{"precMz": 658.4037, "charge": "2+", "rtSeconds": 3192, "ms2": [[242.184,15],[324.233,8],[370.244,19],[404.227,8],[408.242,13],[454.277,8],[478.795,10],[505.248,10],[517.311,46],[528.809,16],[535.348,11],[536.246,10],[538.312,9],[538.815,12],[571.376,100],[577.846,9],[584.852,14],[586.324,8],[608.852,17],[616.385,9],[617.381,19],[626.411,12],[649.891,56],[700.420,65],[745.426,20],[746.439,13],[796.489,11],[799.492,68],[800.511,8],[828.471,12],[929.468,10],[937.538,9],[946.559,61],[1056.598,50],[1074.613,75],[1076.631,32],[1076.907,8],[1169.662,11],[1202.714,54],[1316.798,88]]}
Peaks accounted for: 571.376: y(5); 700.420: y(6) +E; 799.492: y(7) +V; 946.559: y(8) +F; 1074.613: y(9) +Q; 1202.714: y(10) +K; 242.184: b(2) +LK; 370.244: b(3) +Q; 517.311: b(4) +F; 616.385: b(5) +V; 745.426: b(6) +E; 1056.598: y(9)-18; 528.809: y(9)-18(2+); 937.538: b(8)-18; 649.891: precursor-17(2+); 404.227: int(KQF)
Sequence: LKQFVEPLITK
Certainty: secure, 99%
Modifications: none | Molecular formula: C63H106N14O16 | Calculated mass: 1314.7911 Da | Precursor error: +1.3 ppm | Matched intensity: 65% | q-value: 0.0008 | Organism: Flavobacterium johnsoniae | Precursor neutral mass: 1314.793 Da | Termini: one end was not made by the enzyme

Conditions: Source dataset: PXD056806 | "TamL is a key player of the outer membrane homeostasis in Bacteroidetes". Biological source: Flavobacterium johnsoniae. Sample conditions: medium: CYE medium. Enzyme: trypsin. Source instrument: timsTOF Pro.